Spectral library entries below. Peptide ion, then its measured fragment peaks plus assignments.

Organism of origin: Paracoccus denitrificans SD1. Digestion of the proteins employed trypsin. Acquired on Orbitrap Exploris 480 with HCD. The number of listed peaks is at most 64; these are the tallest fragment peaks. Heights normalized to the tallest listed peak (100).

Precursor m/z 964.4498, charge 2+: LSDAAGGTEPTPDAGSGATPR
163.71 2
175.12 5 [y1]
272.17 12 [y2]
274.10 5 [SDA internal]
316.15 12 [b3]
327.13 5
345.14 14 [SDAA internal]
387.19 4 [b4]
430.23 5
452.84 3
501.28 4 [y5]
534.28 5
563.78 4 [y12++]
645.34 4 [y7]
655.30 5 [b8-H2O]
664.38 15
664.71 4
716.37 12 [y8]
724.64 3
784.35 16 [b9-H2O]
802.36 5 [b9]
928.45 30 [y10]
947.45 13
948.42 4
955.44 4 [precursor-H2O++]
1029.50 4 [y11]
1045.56 11
1126.55 100 [y12]
1128.56 13
1255.59 20 [y13]
1356.63 7 [y14]
1401.05 3
1413.65 5 [y15]
1470.69 29 [y16]
1541.73 11 [y17]
Certainty: confident, 99%

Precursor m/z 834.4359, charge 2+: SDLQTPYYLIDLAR
120.08 7
124.85 5
124.96 4
131.12 4
136.07 5 [imm. Y]
175.12 9 [y1]
185.09 2
201.12 2
203.07 9 [b2]
203.12 12
212.10 7 [QT-H2O internal]
213.09 6
230.11 7 [QT internal]
233.13 3 [PY-CO internal]
242.15 18 [LQ internal]
246.16 4 [y2]
251.12 11
261.12 3 [PY internal]
279.11 2
288.15 2 [a3]
298.14 2 [b3-H2O]
304.11 3
315.17 2
316.15 14 [b3]
325.19 2 [LQT-H2O internal]
326.17 2
333.18 6
343.20 5 [LQT internal]
359.24 13 [y3]
399.19 2
415.15 3
424.19 3 [PYY internal]
426.20 3 [b4-H2O]
444.21 7 [b4]
464.26 3
474.27 10 [y4]
527.25 6 [b5-H2O]
528.23 5 [b5-NH3]
537.27 2 [PYYL internal]
545.26 11 [b5]
562.31 6 [y9++]
587.35 8 [y5]
603.83 3 [y10-H2O++]
612.84 3 [y10++]
658.85 3
659.35 4
666.32 4
667.86 3 [y11-H2O++]
700.44 10 [y6]
813.39 6
825.43 3 [precursor-H2O++]
825.93 3 [precursor-H2O++ 13C]
863.50 12 [y7]
884.42 9
1013.47 5
1026.56 7 [y8]
1123.61 100 [y9]
1160.54 6
1180.64 4
1224.66 30 [y10]
1334.71 2 [y11-H2O]
1335.70 4 [y11-NH3]
1352.72 5 [y11]
1390.59 10
Certainty: confident, 99%

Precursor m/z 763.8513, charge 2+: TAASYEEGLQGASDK
114.83 2
129.10 7 [y1-H2O]
131.08 2 [AS-CO internal]
136.08 19 [imm. Y]
142.62 2
145.09 2
145.10 63 [a2]
147.11 9 [y1]
159.08 10 [AS internal]
173.08 2
173.09 100 [b2]
199.11 5
223.11 10 [SY-CO internal]
226.12 5 [b3-H2O]
230.11 2 [AAS internal]
244.13 34 [b3]
251.10 8 [SY internal]
259.09 2 [EE internal]
262.14 7 [y2]
265.12 2 [YE-CO internal]
286.14 4
291.13 2
293.11 9 [YE internal]
304.13 7
313.15 16 [b4-H2O]
331.16 15 [b4]
349.17 16 [y3]
362.17 2
380.15 3 [SYE internal]
387.17 6
405.18 7
411.19 2
420.21 7 [y4]
422.15 2 [YEE internal]
448.22 5
451.18 2 [ASYE internal]
458.20 4
466.23 2 [a5]
476.21 9 [b5-H2O]
477.23 40 [y5]
494.23 2 [b5]
580.22 2
587.27 2
588.26 11 [y6-NH3]
598.77 2 [y11++]
605.29 18 [y6]
623.26 2 [b6]
669.30 2 [y13-NH3++]
669.80 5
718.37 12 [y7]
754.84 2 [precursor-H2O++]
755.35 4
775.39 53 [y8]
809.32 2
886.42 5
904.44 44 [y9]
1015.47 10 [y10-H2O]
1033.48 54 [y10]
1196.54 37 [y11]
1265.54 6
1283.58 44 [y12]
1336.58 2
1337.59 4 [y13-NH3]
1354.61 26 [y13]
Certainty: confident, 99%